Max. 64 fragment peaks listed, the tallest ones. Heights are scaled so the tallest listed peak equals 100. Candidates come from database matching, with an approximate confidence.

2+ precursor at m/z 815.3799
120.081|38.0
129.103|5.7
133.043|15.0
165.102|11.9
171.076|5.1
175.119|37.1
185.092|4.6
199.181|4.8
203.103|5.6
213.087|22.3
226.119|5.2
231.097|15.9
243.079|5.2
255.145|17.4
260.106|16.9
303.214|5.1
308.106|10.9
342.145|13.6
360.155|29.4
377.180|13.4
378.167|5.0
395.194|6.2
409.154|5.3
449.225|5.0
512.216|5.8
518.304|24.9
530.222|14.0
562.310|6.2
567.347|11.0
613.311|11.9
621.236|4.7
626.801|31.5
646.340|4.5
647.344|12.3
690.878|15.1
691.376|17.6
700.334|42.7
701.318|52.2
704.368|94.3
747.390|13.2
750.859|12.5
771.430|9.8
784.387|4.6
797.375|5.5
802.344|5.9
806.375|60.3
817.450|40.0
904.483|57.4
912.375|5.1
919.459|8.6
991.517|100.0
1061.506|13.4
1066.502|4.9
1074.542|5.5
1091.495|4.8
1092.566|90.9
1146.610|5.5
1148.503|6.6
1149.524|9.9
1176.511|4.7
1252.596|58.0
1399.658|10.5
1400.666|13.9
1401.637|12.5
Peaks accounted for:
175.119 y1 +R
303.214 y2 +K
518.304 y4 +TN
647.344 y5 +E
704.368 y6 +G
817.450 y7 +L
904.483 y8 +S
991.517 y9 +S
1092.566 y10 +T
1252.596 y11 +C(+57.02)
626.801 y11^2
1399.658 y12 +F
700.334 y12^2
750.859 y13^2 +T
231.097 b2 +ET
378.167 b3 +F
213.087 b2-H2O
360.155 b3-H2O
621.236 b5-H2O
203.103 a2
806.375 precursor-H2O^2
308.106 internal FC(+57.02)
409.154 internal TFC(+57.02)
120.081 imm F
133.043 imm C(cam)
1400.666 y12+i
First choice: ETFC(+57.02)TSSLGETNKR
Assignment confidence: 0.99
Chemical formula: C66H108N20O26S; Error: -0.7 ppm; Protein's organism: Homo sapiens

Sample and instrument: The biological source of the sample is Homo sapiens. Dissociation method: HCD.